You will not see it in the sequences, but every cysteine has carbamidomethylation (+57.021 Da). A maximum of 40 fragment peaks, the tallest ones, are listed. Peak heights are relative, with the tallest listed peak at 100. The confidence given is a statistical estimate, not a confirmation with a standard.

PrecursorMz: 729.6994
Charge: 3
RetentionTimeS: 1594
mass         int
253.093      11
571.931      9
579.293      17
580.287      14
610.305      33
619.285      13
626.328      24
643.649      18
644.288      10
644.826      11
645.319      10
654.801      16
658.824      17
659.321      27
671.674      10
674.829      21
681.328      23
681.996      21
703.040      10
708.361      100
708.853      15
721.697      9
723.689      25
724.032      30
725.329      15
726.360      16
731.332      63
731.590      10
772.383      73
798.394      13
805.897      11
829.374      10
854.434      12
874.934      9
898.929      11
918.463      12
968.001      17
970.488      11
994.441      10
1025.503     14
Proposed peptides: {"HDVQVFIEGPGHVPM(ox)HMIK": "80%", "HDVQVFIEGPGHVPMHM(ox)IK": "15%"}
Observed mass: 2186.076 Da
Identified fragments (top candidate): b(13)^2 = 708.36, y(6) = 772.38, y(11)^2 = 610.31, prec-NH3^3 = 724.03, b(12)^2 13C = 659.32, prec-H2O^3 = 723.69, y(12)^2 = 674.83, y(17)^2 = 968.00, b(5) = 579.29, b(12)^2 = 658.82, b(6) = 726.36, b(9) = 1025.50, y(16)^2 = 918.46, y(15)^2 = 854.43, b(2) = 253.09, b(16)^2 = 898.93

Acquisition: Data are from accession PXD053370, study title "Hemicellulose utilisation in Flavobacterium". Species sampled: Flavobacterium sp. F52. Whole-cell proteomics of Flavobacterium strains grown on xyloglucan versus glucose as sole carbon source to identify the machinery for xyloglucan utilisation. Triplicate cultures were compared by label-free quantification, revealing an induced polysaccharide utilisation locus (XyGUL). Sample details: strain: DSM2064 (UW101); material: whole cells; medium: minimal A medium with xyloglucan. Enzyme used for proteolysis: trypsin. The mass spectrometer used for acquisition was Orbitrap Fusion.